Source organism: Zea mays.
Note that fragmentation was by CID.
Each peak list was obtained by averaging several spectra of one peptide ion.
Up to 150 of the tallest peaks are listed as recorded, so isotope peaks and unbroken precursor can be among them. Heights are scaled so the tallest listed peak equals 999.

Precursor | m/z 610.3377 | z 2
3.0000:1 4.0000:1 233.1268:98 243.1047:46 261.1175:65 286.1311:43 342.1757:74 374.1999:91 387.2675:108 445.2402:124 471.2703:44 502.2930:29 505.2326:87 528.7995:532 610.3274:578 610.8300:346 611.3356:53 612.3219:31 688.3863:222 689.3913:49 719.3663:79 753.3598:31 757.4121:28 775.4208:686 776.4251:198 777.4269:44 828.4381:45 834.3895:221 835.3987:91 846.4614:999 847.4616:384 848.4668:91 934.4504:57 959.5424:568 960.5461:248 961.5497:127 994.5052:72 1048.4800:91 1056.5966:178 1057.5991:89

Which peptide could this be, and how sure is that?
YPLASSVDLVR, 99%

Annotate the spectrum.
[(233.1268, "a2"), (261.1175, "b2"), (374.1999, "b3"), (387.2675, "y3"), (445.2402, "b4"), (471.2703, "y9-H2O^2"), (502.2930, "y4"), (528.7995, "y10^2"), (610.3274, "parent^2"), (610.8300, "parent^2 13C"), (611.3356, "parent^2 13C2"), (688.3863, "y6"), (689.3913, "y6 13C"), (757.4121, "y7-H2O"), (775.4208, "y7"), (776.4251, "y7 13C"), (777.4269, "y7 13C2"), (828.4381, "y8-H2O"), (846.4614, "y8"), (847.4616, "y8 13C"), (848.4668, "y8 13C2"), (959.5424, "y9"), (960.5461, "y9 13C"), (961.5497, "y9 13C2"), (1056.5966, "y10"), (1057.5991, "y10 13C")]